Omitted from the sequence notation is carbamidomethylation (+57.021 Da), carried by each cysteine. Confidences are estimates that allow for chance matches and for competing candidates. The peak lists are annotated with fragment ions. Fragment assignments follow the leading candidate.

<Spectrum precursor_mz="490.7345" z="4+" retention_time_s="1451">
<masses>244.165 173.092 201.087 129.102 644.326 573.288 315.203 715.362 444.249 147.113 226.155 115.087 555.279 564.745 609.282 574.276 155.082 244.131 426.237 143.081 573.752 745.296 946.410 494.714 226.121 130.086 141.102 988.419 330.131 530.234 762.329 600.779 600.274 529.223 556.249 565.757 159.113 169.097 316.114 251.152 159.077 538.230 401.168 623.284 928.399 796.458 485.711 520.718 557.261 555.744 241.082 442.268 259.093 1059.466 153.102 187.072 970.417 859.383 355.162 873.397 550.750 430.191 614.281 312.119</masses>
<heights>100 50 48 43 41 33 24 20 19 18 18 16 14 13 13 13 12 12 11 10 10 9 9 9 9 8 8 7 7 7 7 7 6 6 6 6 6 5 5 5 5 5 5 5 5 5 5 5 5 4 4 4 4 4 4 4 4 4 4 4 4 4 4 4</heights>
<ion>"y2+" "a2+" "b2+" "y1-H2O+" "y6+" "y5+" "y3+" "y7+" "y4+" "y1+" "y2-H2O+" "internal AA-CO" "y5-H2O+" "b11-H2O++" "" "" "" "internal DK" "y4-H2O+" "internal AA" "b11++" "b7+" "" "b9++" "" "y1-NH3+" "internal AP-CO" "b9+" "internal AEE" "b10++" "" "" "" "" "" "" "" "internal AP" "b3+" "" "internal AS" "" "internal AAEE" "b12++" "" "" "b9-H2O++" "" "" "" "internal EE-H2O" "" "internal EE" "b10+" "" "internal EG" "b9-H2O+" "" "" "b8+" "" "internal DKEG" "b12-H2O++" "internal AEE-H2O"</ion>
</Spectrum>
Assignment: AEDKEGDKDASVAAEEAPK (0.99)
Mods: none
Elemental formula: C80H130N22O35
Matched intensity: 80%
Bonds covered: 14 of 18
Source protein: Brain abundant membrane attached signal protein 1 (BASP1, A0A5F9CFU9)
Taxon: Oryctolagus cuniculus
Residues the ladder does not order: A1-E2, K4-D7

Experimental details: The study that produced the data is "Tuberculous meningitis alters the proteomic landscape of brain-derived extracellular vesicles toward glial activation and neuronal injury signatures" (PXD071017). This sample is of Oryctolagus cuniculus origin. Conditions of this sample: material: brain-derived extracellular vesicles. Enzymatic digestion was performed using trypsin. Spectrometer: Orbitrap Exploris 240.